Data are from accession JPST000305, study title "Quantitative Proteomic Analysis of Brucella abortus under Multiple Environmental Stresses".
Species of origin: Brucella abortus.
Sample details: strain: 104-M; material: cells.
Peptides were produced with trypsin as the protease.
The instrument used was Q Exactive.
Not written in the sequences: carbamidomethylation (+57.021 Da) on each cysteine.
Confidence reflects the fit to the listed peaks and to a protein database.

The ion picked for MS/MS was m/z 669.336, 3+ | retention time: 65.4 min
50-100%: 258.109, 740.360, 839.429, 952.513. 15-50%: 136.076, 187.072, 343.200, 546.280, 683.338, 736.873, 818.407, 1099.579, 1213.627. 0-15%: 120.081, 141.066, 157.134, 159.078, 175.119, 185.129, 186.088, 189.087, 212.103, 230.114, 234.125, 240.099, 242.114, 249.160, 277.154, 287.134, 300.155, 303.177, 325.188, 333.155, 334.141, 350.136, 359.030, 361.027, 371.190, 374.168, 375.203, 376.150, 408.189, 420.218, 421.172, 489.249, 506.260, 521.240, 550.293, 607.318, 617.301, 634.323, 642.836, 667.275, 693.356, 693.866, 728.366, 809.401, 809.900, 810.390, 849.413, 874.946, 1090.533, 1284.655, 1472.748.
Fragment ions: [(175.119, "y1 +R"), (303.177, "y2 +Q"), (546.280, "y4 +GW"), (683.338, "y5 +H"), (740.360, "y6 +G"), (839.429, "y7 +V"), (420.218, "y7++"), (952.513, "y8 +L"), (1099.579, "y9 +F"), (550.293, "y9++"), (1213.627, "y10 +N"), (607.318, "y10++"), (1284.655, "y11 +A"), (642.836, "y11++"), (693.356, "y12++ +T"), (1472.748, "y13 +S"), (736.873, "y13++"), (818.407, "y14++ +Y"), (874.946, "y15++ +L"), (187.072, "b2 +AD"), (258.109, "b3 +A"), (371.190, "b4 +L"), (634.323, "y11-NH3++"), (728.366, "y13-NH3++"), (809.401, "y14-H2O++"), (809.900, "y14-NH3++"), (240.099, "b3-H2O"), (159.078, "a2"), (230.114, "a3"), (343.200, "a4"), (157.134, "int AL-CO"), (185.129, "int AL"), (186.088, "int AN"), (189.087, "int ST"), (249.160, "int LY-CO"), (277.154, "int LY"), (287.134, "int TAN"), (300.155, "int DAL"), (333.155, "int ANF"), (374.168, "int STAN"), (375.203, "int NFL"), (120.081, "immonium F"), (136.076, "immonium Y")]
First choice: ADALYSTANFLVGHGWQR, probability 0.99
Modified residues: none
Cleavages seen: 15 of 17
Source protein: Lytic murein transglycosylase, hypothetical (BruAb1_1807, Q57B61)
Protein positions: 221-238
Protein's organism: Brucella abortus
Neutral mass: 2004.986 Da